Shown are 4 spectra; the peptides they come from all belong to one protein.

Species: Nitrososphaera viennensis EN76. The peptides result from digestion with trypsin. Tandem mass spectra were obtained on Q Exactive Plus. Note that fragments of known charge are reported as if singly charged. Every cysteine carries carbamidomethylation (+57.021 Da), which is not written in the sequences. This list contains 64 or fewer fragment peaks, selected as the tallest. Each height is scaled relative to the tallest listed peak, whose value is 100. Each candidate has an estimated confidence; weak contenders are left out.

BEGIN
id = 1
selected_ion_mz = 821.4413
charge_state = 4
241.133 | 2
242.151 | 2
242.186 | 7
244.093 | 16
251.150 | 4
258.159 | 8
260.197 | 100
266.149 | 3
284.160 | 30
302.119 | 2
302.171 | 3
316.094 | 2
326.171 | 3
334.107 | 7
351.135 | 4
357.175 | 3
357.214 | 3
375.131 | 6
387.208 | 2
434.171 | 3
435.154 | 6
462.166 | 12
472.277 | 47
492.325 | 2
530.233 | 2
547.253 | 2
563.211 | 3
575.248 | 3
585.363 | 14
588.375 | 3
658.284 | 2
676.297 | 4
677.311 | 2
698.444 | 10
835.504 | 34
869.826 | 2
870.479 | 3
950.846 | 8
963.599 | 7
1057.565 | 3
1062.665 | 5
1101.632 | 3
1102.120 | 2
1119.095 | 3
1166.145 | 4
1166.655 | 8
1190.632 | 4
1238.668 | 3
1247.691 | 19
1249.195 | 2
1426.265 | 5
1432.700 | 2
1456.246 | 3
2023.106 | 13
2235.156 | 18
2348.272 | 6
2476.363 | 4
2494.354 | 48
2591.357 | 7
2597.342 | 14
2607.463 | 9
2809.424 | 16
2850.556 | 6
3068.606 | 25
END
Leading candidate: ITSMDQIYENGLRIQESEIVKHLLPDIK (99%)
Peak identities: {"260.197": "y2+ +IK", "472.277": "y4+ +PD", "585.363": "y5+ +L", "698.444": "y6+ +L", "835.504": "y7+ +H", "963.599": "y8+ +K", "1062.665": "y9+ +V", "588.375": "y10++ +I", "1101.632": "y19++", "1166.145": "y20++ +E", "2494.354": "y21+ +Y", "1247.691": "y21++", "2607.463": "y22+ +I", "869.826": "y22+++", "2850.556": "y24+ +DQ", "950.846": "y24+++", "3068.606": "y26+ +SM", "302.171": "b3+ +ITS", "676.297": "b6+ +MDQ", "242.186": "y2-H2O+", "357.214": "y3-H2O+", "2476.363": "y21-H2O+", "284.160": "b3-H2O+", "530.233": "b5-H2O+", "658.284": "b6-H2O+", "242.151": "internal QI", "244.093": "internal DQ", "251.150": "internal HL", "316.094": "internal SMD-H2O", "326.171": "internal LPD", "334.107": "internal SMD", "357.175": "internal DQI", "375.131": "internal MDQ", "435.154": "internal TSMD", "462.166": "internal SMDQ", "492.325": "internal KHLL", "1166.655": "y20++ 13C"}

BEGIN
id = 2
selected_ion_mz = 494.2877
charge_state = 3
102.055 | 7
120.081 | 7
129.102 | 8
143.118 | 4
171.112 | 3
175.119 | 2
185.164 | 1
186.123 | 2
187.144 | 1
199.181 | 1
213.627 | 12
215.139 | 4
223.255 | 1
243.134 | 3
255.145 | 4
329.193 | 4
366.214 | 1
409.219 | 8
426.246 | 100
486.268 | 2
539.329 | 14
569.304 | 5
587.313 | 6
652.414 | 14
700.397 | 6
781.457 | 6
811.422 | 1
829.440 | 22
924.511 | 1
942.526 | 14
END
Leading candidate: GKGGSVTLEIIPGPR (98%)
Peak identities: {"175.119": "y1+ +R", "329.193": "y3+ +GP", "426.246": "y4+ +P", "213.627": "y4++", "539.329": "y5+ +I", "652.414": "y6+ +I", "781.457": "y7+ +E", "186.123": "b2+ +GK", "486.268": "b6+", "587.313": "b7+ +T", "700.397": "b8+ +L", "829.440": "b9+ +E", "942.526": "b10+ +I", "255.145": "y2-NH3+", "409.219": "y4-NH3+", "569.304": "b7-H2O+", "924.511": "b10-H2O+", "187.144": "internal TL-CO", "215.139": "internal TL", "243.134": "internal LE", "102.055": "imm E"}

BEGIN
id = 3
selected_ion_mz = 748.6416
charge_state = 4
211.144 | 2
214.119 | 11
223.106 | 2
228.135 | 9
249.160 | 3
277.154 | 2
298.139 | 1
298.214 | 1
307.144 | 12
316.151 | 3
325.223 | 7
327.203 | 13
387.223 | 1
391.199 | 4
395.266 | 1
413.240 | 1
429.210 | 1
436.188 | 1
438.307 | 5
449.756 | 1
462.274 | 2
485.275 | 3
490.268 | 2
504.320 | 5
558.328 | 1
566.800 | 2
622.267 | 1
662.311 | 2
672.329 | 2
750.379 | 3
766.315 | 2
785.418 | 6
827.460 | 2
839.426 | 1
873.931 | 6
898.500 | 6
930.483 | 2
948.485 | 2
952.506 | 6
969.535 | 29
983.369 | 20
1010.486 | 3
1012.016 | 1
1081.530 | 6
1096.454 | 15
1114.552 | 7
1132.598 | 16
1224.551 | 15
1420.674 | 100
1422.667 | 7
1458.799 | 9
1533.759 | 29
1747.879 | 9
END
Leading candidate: LAIDKATNAAYLNVIPVKLGCGSWECK (99%)
Peak identities: {"307.144": "y2+ +CK", "436.188": "y3+ +E", "622.267": "y4+ +W", "766.315": "y6+ +GS", "983.369": "y8+ +GC", "1096.454": "y9+ +L", "1224.551": "y10+ +K", "662.311": "y11++ +V", "1420.674": "y12+ +P", "1533.759": "y13+ +I", "873.931": "y15++ +NV", "930.483": "y16++ +L", "1012.016": "y17++ +Y", "298.214": "b3+ +LAI", "413.240": "b4+ +D", "827.460": "b8+", "898.500": "b9+ +A", "449.756": "b9++", "969.535": "b10+ +A", "485.275": "b10++", "1132.598": "b11+ +Y", "566.800": "b11++", "1458.799": "b14+ +LNV", "952.506": "b10-NH3+", "211.144": "internal IP", "214.119": "internal NV", "228.135": "internal LN", "249.160": "internal YL-CO", "277.154": "internal YL", "325.223": "internal PVK", "327.203": "internal LNV", "391.199": "internal YLN", "438.307": "internal IPVK", "490.268": "internal YLNV"}

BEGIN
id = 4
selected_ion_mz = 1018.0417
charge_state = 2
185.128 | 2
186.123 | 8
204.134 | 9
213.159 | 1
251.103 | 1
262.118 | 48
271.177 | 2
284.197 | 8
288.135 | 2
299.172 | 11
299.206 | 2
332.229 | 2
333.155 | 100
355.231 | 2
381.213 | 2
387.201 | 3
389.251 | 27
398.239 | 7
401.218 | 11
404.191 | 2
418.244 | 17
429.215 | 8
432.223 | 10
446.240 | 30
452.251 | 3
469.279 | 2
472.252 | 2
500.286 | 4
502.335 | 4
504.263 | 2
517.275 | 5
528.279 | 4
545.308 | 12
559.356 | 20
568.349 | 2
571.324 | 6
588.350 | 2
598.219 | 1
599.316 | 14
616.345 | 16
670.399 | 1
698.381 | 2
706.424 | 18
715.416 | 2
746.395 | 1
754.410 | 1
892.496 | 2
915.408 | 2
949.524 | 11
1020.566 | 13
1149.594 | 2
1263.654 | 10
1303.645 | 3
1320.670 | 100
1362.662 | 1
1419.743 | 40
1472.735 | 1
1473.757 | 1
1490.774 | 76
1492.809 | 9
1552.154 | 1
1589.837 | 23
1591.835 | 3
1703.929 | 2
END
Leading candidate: FNALVAVGNEAGWFGIGKGK (99%)
Peak identities: {"204.134": "y2+ +GK", "332.229": "y3+ +K", "389.251": "y4+ +G", "502.335": "y5+ +I", "559.356": "y6+ +G", "706.424": "y7+ +F", "892.496": "y8+ +W", "949.524": "y9+ +G", "1020.566": "y10+ +A", "1149.594": "y11+ +E", "1263.654": "y12+ +N", "1320.670": "y13+ +G", "1419.743": "y14+ +V", "1490.774": "y15+ +A", "1589.837": "y16+ +V", "262.118": "b2+ +FN", "333.155": "b3+ +A", "446.240": "b4+ +L", "545.308": "b5+ +V", "616.345": "b6+ +A", "715.416": "b7+ +V", "186.123": "y2-H2O+", "1303.645": "y13-NH3+", "1473.757": "y15-NH3+", "429.215": "b4-NH3+", "528.279": "b5-NH3+", "599.316": "b6-NH3+", "698.381": "b7-NH3+", "418.244": "a4+", "588.350": "a6+", "185.128": "internal AL", "213.159": "internal LV", "284.197": "internal ALV", "299.172": "internal NAL", "299.206": "internal IGK", "355.231": "internal ALVA", "398.239": "internal NALV", "504.263": "internal WFGI"}

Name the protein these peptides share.
Small ribosomal subunit protein uS5 (rps5p, A0A060HQ02).

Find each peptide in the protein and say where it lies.
ITSMDQIYENGLRIQESEIVKHLLPDIK (29-56), FNALVAVGNEAGWFGIGKGK (77-96), LAIDKATNAAYLNVIPVKLGCGSWECK (102-128), GKGGSVTLEIIPGPR (141-155).

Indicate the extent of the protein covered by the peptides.
Residues covered: 90; residues in the protein: 206; coverage: 44%.